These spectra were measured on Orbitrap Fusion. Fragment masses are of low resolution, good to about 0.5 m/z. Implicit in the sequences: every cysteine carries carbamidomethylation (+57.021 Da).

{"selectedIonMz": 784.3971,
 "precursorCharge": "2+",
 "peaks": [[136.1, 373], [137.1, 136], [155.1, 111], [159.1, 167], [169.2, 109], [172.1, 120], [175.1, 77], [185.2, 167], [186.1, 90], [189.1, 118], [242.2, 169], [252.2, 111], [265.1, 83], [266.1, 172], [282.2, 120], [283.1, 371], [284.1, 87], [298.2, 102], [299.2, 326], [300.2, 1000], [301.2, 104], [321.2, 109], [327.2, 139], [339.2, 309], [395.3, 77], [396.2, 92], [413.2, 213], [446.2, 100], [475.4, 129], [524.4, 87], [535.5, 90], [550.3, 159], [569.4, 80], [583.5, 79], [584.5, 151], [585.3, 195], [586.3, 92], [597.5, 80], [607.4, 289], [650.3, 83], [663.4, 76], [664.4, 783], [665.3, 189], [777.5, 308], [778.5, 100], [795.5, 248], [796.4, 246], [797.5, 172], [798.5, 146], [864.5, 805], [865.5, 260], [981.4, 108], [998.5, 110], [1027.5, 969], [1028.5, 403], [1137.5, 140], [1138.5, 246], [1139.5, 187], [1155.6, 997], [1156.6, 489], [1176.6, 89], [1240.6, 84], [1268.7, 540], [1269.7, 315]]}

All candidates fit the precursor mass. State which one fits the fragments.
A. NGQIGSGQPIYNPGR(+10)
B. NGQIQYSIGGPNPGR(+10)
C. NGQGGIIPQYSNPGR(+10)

B, NGQIQYSIGGPNPGR(+10). Series b and y, matched ions: 8 for A, 14 for B and 8 for C.

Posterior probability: 99%
Peak labels:
mz,ion
136.1,immonium Y
155.1,b2-NH3
172.1,b2
185.2,y1
242.2,y2
282.2,b3-H2O
283.1,b3-NH3
300.2,b3
321.2,y3-H2O
339.2,y3
395.3,b4-H2O
396.2,b4-NH3
413.2,b4
524.4,b5-NH3
550.3,y5
607.4,y6
664.4,y7
665.3,y7 isotope
777.5,y8
778.5,y8 isotope
864.5,y9
865.5,y9 isotope
1027.5,y10
1028.5,y10 isotope
1138.5,y11-NH3
1139.5,y11-NH3 isotope
1155.6,y11
1156.6,y11 isotope
1268.7,y12
1269.7,y12 isotope